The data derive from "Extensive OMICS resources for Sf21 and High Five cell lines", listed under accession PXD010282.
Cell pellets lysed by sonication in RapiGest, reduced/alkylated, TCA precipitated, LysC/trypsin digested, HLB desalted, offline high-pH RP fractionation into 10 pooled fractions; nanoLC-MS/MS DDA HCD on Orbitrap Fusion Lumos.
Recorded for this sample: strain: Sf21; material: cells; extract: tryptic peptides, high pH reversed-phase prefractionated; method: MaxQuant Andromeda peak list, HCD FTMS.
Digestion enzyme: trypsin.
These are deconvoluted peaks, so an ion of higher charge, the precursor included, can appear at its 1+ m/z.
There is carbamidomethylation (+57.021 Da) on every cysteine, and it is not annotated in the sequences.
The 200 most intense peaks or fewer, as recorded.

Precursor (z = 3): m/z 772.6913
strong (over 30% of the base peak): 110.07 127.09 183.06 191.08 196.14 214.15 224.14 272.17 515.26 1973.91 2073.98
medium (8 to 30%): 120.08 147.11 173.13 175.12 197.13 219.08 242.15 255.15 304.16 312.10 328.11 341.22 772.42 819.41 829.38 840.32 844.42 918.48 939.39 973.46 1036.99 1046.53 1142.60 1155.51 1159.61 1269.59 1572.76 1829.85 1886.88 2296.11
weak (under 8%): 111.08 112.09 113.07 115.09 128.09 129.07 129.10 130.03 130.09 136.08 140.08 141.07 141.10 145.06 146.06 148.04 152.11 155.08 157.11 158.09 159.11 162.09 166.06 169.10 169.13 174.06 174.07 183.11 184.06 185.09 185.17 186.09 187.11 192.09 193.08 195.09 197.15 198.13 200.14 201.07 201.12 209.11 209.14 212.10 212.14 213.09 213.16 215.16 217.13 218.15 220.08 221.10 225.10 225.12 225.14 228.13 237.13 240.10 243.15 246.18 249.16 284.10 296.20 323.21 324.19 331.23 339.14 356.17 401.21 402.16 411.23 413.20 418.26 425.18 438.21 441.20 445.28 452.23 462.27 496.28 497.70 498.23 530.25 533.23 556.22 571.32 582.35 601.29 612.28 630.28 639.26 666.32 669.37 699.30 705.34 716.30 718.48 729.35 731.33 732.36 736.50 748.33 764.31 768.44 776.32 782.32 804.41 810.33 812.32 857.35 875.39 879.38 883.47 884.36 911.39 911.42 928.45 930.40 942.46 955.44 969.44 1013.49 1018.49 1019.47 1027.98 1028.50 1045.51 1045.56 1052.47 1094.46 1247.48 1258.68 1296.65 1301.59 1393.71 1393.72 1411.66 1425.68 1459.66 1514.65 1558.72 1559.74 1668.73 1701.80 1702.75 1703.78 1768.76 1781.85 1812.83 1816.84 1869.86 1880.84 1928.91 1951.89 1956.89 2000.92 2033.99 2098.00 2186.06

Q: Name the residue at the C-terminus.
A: Residue: lysine (K).

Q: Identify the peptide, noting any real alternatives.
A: M(+15.99)APDDLDM(+15.99)HVIYDVSHNIAK
Confidence: very high, 99%
Competing matches: none in contention

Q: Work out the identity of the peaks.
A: 191.08: a2, 110.07: H immonium, 515.26: y9-NH3 2+, 219.08: b2, 1159.61: y10, 1046.53: y9, 328.11: int(PDD), 147.11: y1, 129.10: y1-H2O, 155.08: b2-CH4SO, 556.22: int(PDDLD), 669.37: y6, 218.15: y2, 192.09: a2 13C, 2033.99: y18-CH4SO, 445.28: y4, 136.08: Y immonium, 1258.68: y11, 2098.00: y18, 130.09: y1-NH3, 883.47: y8, 768.44: y7, 201.12: y2-NH3, 200.14: y2-H2O, 2000.92: y17, 331.23: y3, 452.23: int(SHNI), 438.21: int(VSHN), 441.20: int(PDDL), 220.08: b2 13C, 111.08: H immonium 13C

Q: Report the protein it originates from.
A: RNA-splicing ligase RtcB homolog (LOC118266935, A0A9R0D110, Spodoptera frugiperda), residues 339 to 358; it is shared, with other genes numbering 2.

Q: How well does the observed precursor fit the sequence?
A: The error is -1.8 ppm relative to the theoretical m/z of 772.6927.